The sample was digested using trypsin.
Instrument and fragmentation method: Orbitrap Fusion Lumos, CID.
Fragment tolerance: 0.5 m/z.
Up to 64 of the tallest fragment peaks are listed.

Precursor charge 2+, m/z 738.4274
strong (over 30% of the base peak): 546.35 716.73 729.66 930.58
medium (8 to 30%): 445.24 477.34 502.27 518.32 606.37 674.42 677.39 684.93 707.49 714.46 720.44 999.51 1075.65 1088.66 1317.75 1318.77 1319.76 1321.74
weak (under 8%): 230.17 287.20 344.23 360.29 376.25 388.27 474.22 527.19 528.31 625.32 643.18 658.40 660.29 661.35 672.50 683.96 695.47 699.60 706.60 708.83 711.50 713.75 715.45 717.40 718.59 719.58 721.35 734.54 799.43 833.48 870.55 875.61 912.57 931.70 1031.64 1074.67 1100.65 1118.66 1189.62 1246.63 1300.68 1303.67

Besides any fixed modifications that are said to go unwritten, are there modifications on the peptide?
Yes. Present: a TMT 6/10/11-plex tag on the N-terminus and a TMT 6/10/11-plex tag on K11.

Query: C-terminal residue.
Lysine, symbol K.

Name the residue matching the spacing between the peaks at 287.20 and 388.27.
Difference 101.07, in line with threonine (T) (residue mass 101.05).

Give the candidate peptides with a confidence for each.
{"[TMT6plex]-GTGTPVGAETK[TMT6plex]": 0.99}

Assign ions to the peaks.
376.25: y1 | 477.34: y2 | 606.37: y3 | 677.39: y4 | 734.54: y5 | 833.48: y6 | 930.58: y7 | 1031.64: y8 | 1088.66: y9 | 1189.62: y10 | 287.20: b1 | 388.27: b2 | 445.24: b3 | 546.35: b4 | 799.43: b7 | 870.55: b8 | 999.51: b9 | 1100.65: b10 | 660.29: y4-NH3 | 717.40: y5-NH3 | 912.57: y7-H2O | 528.31: b4-H2O | 625.32: b5-H2O | 360.29: a2 | 518.32: a4 | 714.46: a6 | 729.66: precursor-H2O++ | 931.70: y7 iso1

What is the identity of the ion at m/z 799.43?
That peak, m/z 799.43, is b7: the first 7 residues (GTGTPVG), charge 1+.

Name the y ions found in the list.
y1, y2, y3, y4, y5, y6, y7, y8, y9 and y10.

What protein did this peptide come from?
Zinc finger protein 276 (ZNF276, Q8N554), residues 290 to 300.